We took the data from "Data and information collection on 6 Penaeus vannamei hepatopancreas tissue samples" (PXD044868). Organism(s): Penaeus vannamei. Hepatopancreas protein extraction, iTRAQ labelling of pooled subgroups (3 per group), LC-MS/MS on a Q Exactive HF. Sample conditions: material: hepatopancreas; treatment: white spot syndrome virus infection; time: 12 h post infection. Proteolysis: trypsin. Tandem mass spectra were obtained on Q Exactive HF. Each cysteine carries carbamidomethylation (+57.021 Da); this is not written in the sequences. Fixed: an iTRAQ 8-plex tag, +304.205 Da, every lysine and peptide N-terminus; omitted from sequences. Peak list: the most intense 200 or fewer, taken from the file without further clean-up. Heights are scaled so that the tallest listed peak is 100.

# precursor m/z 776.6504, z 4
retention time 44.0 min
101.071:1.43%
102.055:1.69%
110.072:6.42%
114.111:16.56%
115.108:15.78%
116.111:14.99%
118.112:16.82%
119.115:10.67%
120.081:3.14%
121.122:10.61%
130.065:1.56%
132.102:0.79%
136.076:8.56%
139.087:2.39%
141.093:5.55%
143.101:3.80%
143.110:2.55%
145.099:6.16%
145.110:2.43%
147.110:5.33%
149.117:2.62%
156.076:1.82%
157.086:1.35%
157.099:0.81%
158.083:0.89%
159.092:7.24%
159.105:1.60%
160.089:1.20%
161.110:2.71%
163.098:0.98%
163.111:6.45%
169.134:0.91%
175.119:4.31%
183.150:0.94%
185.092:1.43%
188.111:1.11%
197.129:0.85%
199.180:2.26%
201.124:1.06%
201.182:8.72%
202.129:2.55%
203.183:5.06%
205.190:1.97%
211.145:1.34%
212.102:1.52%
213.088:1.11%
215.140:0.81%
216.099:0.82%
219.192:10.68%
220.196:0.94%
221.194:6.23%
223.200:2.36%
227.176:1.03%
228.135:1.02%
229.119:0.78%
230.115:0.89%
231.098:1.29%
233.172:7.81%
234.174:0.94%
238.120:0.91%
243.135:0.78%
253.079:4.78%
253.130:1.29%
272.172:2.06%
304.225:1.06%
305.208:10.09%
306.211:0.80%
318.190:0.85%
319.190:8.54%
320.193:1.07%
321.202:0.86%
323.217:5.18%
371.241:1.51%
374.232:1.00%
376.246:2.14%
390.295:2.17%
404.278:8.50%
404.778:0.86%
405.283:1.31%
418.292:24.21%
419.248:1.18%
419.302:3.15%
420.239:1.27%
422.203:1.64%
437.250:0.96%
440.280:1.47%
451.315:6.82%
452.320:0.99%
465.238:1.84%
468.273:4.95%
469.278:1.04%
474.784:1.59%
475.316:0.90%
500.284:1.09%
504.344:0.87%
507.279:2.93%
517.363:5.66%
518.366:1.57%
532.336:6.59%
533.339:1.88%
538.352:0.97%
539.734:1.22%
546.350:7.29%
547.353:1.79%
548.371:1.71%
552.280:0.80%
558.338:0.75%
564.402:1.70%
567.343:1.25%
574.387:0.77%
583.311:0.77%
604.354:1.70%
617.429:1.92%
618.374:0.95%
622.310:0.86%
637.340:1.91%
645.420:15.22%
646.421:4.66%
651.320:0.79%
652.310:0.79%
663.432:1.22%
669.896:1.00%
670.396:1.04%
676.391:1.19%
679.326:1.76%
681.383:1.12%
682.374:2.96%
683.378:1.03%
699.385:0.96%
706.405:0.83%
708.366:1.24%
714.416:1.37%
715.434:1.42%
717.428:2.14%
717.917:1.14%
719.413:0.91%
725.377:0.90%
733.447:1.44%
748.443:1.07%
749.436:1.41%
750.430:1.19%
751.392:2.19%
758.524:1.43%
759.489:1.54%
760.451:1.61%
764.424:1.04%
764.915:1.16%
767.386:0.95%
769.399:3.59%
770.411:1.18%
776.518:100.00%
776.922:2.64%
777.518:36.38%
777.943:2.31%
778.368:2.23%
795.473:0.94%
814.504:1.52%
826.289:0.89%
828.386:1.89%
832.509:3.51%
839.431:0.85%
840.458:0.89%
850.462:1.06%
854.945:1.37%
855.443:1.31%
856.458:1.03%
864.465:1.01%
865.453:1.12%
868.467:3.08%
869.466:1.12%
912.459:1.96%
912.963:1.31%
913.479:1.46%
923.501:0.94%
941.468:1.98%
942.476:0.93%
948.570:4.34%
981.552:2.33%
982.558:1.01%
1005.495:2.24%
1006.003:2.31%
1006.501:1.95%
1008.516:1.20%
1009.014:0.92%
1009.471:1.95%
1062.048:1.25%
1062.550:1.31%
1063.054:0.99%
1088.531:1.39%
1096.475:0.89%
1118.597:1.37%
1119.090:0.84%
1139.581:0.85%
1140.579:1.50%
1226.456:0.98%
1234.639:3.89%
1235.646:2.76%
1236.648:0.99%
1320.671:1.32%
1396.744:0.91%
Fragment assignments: 175.12 y1 +R; 272.17 y2 +P; 371.24 y3 +V; 500.28 y4 +E; 637.34 y5 +H; 864.47 y7 +NL; 717.43 y9^2 +KH; 854.95 y11^2 +CD; 912.46 y12^2 +D; 1005.50 y13^2 +W; 1062.05 y14^2 +L; 708.37 y14^3; 1118.60 y15^2 +L; 468.27 b1 +Y; 567.34 b2 +V; 682.37 b3 +D; 769.40 b4 +S; 868.47 b5 +V; 981.55 b6 +L; 751.39 b4-18; 850.46 b5-18; 440.28 a1; 102.06 E immonium; 110.07 H immonium; 136.08 Y immonium; 159.09 W immonium; 114.11 reporter ion; 115.11 reporter ion; 116.11 reporter ion; 118.11 reporter ion; 119.12 reporter ion; 121.12 reporter ion; 469.28 b1 13C; 683.38 b3 13C; 855.44 y11^2 13C; 869.47 b5 13C; 912.96 y12^2 13C; 982.56 b6 13C; 1006.00 y13^2 13C; 1006.50 y13^2 13C2; 1062.55 y14^2 13C; 1063.05 y14^2 13C2; 1119.09 y15^2 13C
Likeliest peptide: YVDSVLLWDCDKHNLHEVPR
Posterior probability: 0.90
Close rivals: n/a
PTMs: only the fixed ones; Theoretical neutral mass: 3102.6170 Da; Explained intensity: 25%; Cleavages seen: 16 of 19; Protein: C-type lectin 1 (C7M84_021034, A0A3R7PW24); Position in protein: 41-60; Organism: Penaeus vannamei; Neutral mass: 3102.572 Da